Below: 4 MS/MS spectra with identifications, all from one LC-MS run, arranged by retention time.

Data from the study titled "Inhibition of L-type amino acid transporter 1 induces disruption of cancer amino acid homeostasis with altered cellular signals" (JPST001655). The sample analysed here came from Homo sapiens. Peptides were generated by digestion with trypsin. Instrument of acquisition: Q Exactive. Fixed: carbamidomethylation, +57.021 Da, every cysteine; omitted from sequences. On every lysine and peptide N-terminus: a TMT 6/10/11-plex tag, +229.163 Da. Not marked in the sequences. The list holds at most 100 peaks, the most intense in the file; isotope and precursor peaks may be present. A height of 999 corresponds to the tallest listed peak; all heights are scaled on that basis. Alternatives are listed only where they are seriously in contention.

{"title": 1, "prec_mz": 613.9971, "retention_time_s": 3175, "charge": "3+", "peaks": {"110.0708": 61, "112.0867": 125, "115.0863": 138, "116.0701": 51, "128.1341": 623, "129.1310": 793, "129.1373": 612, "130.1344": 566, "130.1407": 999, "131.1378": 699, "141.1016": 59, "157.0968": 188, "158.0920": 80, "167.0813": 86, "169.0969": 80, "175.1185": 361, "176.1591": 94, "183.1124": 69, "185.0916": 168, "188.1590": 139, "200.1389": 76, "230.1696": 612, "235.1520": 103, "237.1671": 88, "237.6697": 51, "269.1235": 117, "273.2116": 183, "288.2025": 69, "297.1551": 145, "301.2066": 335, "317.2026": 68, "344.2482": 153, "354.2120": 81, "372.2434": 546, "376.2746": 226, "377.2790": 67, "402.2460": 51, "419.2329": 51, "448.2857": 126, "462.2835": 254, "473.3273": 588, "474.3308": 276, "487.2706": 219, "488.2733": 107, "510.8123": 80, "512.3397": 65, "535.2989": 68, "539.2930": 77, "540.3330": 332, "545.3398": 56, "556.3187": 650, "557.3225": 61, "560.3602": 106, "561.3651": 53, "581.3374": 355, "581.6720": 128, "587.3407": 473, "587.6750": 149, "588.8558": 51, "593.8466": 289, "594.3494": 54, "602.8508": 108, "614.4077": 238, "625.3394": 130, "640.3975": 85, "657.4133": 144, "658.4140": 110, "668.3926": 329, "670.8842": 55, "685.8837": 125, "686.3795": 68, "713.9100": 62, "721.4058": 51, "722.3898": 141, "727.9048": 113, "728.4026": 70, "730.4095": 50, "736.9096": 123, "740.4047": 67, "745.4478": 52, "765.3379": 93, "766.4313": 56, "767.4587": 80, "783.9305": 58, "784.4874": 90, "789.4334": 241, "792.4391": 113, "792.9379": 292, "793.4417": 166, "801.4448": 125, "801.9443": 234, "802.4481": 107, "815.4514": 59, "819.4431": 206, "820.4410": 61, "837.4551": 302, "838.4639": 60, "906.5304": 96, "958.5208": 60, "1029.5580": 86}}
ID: AAPAQVRPPS(ph)PGNIR
Match probability: 0.99
Elemental formula: C74[13C]4H132N24[15N]O24P
Mass error: -1.3 ppm
Share of listed intensity explained: 61%
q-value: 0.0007
Species: Homo sapiens
Marked peaks: reporter ion = 130.1407, reporter ion = 129.1310, reporter ion = 131.1378, y5 = 556.3187, reporter ion = 128.1341, reporter ion = 129.1373, whole tag = 230.1696, reporter ion = 130.1344, b2 = 372.2434, y1 = 175.1185, parent-H3PO4+++ = 581.3374, b1 = 301.2066, b4 = 540.3330, b5 = 668.3926, b10-H3PO4++ = 593.8466, b7++ = 462.2835, y8-H3PO4 = 819.4431, a1 = 273.2116, a2 = 344.2482, internal PAQ = 297.1551, y7-H3PO4 = 722.3898, y6-H3PO4 = 625.3394, parent-H3PO4+++ isotope = 581.6720, y13-H3PO4++ = 685.8837, R-NH3 immonium = 112.0867, internal PGN = 269.1235, b13-H3PO4++ = 727.9048, b7-NH3 = 906.5304, a5 = 640.3975, internal AP = 169.0969, b6 = 767.4587, y1-NH3 = 158.0920, b8++ = 510.8123, y5-NH3 = 539.2930, b13-H3PO4++ isotope = 728.4026, y2 = 288.2025, y13-H3PO4++ isotope = 686.3795, a4 = 512.3397, y8-H3PO4 isotope = 820.4410, y5 isotope = 557.3225, internal AP-CO = 141.1016, b12-H3PO4++ = 670.8842, b10-H3PO4++ isotope = 594.3494, y14-H3PO4++ = 721.4058, y3 = 402.2460

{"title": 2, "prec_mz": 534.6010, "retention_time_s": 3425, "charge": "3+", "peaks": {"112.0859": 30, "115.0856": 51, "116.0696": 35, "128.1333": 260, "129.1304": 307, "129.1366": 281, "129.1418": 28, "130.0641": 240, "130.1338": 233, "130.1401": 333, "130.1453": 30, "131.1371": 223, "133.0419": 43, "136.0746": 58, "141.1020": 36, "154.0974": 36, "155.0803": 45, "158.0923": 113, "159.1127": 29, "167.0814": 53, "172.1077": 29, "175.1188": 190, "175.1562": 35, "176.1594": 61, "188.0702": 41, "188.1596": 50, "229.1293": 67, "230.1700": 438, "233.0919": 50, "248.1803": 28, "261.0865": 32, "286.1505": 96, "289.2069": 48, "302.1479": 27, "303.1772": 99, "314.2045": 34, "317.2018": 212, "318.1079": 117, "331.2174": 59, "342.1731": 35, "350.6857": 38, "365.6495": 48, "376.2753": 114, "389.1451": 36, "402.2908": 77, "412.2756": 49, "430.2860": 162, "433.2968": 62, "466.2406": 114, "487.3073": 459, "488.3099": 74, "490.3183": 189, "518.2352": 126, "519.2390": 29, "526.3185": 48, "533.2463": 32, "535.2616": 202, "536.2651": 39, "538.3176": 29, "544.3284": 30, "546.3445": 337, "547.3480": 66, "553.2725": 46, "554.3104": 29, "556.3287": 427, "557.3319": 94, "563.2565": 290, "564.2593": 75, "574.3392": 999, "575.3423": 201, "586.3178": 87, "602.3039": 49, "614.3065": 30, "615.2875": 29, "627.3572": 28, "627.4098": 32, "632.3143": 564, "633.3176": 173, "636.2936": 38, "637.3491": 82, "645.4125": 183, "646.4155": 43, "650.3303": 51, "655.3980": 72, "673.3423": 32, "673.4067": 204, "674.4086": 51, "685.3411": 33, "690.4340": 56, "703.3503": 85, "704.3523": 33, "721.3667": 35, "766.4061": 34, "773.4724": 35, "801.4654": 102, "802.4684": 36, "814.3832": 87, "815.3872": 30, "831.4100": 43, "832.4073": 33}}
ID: SLGSVQAPS(ph)YGAR
Match probability: 0.99
Elemental formula: C63[13C]4H110N18[15N]O24P
Mass error: -0.1 ppm
Share of listed intensity explained: 70%
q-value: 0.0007
Species: Homo sapiens
Marked peaks: b4 = 574.3392, y6-H3PO4 = 632.3143, b3 = 487.3073, whole tag = 230.1700, b4-H2O = 556.3287, a4 = 546.3445, reporter ion = 130.1401, reporter ion = 129.1304, reporter ion = 129.1366, reporter ion = 128.1333, reporter ion = 130.1338, reporter ion = 131.1371, b1 = 317.2018, b5 = 673.4067, b4 isotope = 575.3423, y1 = 175.1188, a5 = 645.4125, y6-H3PO4 isotope = 633.3176, b2 = 430.2860, y4 = 466.2406, y1-NH3 = 158.0923, b6 = 801.4654, y3 = 303.1772, y3-NH3 = 286.1505, b4-H2O isotope = 557.3319, y7-H3PO4 = 703.3503, a2 = 402.2908, b3 isotope = 488.3099, b5-H2O = 655.3980, y2-NH3 = 229.1293, a4 isotope = 547.3480, Y immonium = 136.0746, b5 isotope = 674.4086, b2-H2O = 412.2756, y6++ = 365.6495, a1 = 289.2069, y8-H3PO4 = 831.4100, a5 isotope = 646.4155, b6 isotope = 802.4684, a6 = 773.4724, y8-H3PO4 isotope = 832.4073, y7-H3PO4 isotope = 704.3523, reporter ion = 130.1453, R-NH3 immonium = 112.0859, reporter ion = 129.1418

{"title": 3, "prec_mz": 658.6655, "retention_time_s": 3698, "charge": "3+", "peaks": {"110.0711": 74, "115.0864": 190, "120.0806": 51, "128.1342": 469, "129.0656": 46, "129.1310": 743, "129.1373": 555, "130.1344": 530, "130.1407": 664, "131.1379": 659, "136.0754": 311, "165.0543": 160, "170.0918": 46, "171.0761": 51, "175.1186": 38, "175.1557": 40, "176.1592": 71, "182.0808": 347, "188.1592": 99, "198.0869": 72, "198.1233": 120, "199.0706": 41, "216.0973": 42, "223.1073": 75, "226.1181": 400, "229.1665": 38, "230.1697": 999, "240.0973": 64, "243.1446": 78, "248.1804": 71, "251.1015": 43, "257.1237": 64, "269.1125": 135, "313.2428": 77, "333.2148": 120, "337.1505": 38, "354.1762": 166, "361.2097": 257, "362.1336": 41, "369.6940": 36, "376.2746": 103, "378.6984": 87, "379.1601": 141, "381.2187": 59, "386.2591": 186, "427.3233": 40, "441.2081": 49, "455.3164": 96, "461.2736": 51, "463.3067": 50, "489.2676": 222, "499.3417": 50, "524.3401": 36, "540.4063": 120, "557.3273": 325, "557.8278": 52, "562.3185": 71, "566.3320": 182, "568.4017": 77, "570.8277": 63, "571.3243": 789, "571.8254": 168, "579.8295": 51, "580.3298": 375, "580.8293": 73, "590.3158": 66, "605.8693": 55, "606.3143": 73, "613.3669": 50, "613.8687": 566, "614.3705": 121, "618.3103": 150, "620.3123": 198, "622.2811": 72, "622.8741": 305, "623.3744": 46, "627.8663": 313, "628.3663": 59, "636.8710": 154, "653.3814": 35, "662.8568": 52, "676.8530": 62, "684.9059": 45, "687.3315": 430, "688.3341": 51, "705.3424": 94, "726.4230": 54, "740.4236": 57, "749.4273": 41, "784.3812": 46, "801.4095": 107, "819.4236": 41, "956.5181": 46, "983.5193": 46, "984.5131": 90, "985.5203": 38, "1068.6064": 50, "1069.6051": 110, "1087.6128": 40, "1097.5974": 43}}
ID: MQES(ph)PKLPQQSY
Match probability: 0.99
Elemental formula: C78[13C]8H139N18[15N]2O28PS
Mass error: +0.6 ppm
Share of listed intensity explained: 58%
Species: Homo sapiens
Marked peaks: whole tag = 230.1697, b6-H3PO4++ = 571.3243, reporter ion = 129.1310, reporter ion = 130.1407, reporter ion = 131.1379, reporter ion = 129.1373, reporter ion = 130.1344, reporter ion = 128.1342, b4-H3PO4 = 687.3315, y1 = 182.0808, b7-H3PO4++ = 627.8663, Y immonium = 136.0754, b1 = 361.2097, b2 = 489.2676, b6++ = 620.3123, b6-H3PO4++ isotope = 571.8254, internal PQQ = 354.1762, b3 = 618.3103, y3-H2O = 379.1601, y2 = 269.1125, a1 = 333.2148, internal PKL = 568.4017, y5 = 622.2811, a3 = 590.3158, b7++ = 676.8530, b7-H3PO4++ isotope = 628.3663, b9-H3PO4++ = 740.4236, a2 = 461.2736, b4-H3PO4 isotope = 688.3341, internal PQQS = 441.2081, b5-H3PO4 = 784.3812, y2-H2O = 251.1015

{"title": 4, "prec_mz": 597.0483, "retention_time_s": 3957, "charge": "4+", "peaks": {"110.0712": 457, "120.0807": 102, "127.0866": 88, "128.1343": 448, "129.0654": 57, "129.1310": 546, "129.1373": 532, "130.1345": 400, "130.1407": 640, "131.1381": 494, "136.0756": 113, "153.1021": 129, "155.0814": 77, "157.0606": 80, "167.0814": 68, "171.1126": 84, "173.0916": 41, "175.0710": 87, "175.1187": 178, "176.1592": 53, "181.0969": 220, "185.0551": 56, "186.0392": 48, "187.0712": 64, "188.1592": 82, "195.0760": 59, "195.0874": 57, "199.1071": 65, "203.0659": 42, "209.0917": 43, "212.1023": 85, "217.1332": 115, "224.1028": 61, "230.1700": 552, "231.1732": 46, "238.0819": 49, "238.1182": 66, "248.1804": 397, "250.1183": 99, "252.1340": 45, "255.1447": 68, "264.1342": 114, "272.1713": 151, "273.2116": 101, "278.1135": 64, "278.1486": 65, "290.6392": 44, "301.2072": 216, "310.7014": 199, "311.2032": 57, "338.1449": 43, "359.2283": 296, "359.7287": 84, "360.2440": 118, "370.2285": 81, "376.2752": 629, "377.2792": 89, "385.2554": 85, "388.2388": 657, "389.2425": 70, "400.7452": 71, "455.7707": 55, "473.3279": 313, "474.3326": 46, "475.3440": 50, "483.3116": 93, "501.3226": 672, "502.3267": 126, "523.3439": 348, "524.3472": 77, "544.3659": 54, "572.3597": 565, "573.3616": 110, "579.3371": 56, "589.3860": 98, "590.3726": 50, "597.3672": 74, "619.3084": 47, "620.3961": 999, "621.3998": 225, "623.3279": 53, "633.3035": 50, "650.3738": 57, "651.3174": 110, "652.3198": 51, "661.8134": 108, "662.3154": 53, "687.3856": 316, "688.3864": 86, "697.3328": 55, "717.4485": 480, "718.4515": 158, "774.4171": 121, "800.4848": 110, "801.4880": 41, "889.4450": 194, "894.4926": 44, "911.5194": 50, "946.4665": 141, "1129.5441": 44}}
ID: ASIAN(deam)S(ph)DGPTAGSQTPPFK
Match probability: 0.85
Elemental formula: C95[13C]8H164N23[15N]2O37P
Mass error: -1.1 ppm
Share of listed intensity explained: 72%
Species: Homo sapiens
Marked peaks: y3 = 620.3961, b3 = 501.3226, b2 = 388.2388, reporter ion = 130.1407, y1 = 376.2752, b4 = 572.3597, whole tag = 230.1700, reporter ion = 129.1310, reporter ion = 129.1373, reporter ion = 131.1381, y4 = 717.4485, reporter ion = 128.1343, reporter ion = 130.1345, y2 = 523.3439, b5 = 687.3856, a3 = 473.3279, y4++ = 359.2283, y3 isotope = 621.3998, internal PT-H2O = 181.0969, b1 = 301.2072, y3++ = 310.7014, y4 isotope = 718.4515, b3 isotope = 502.3267, a2 = 360.2440, b4 isotope = 573.3616, y5-H2O = 800.4848, F immonium = 120.0807, a1 = 273.2116, b3-H2O = 483.3116, y1 isotope = 377.2792, internal GP-CO = 127.0866, b5 isotope = 688.3864, internal PT-CO = 171.1126, y4++ isotope = 359.7287, b2-H2O = 370.2285, y2 isotope = 524.3472, internal GP = 155.0814, y5-H2O++ = 400.7452, b2 isotope = 389.2425, internal PT = 199.1071, internal AN(deam) = 187.0712, internal AG = 129.0654, y3++ isotope = 311.2032, a4 = 544.3659, a3 isotope = 474.3326, whole tag isotope = 231.1732, internal TA = 173.0916, y5-H2O isotope = 801.4880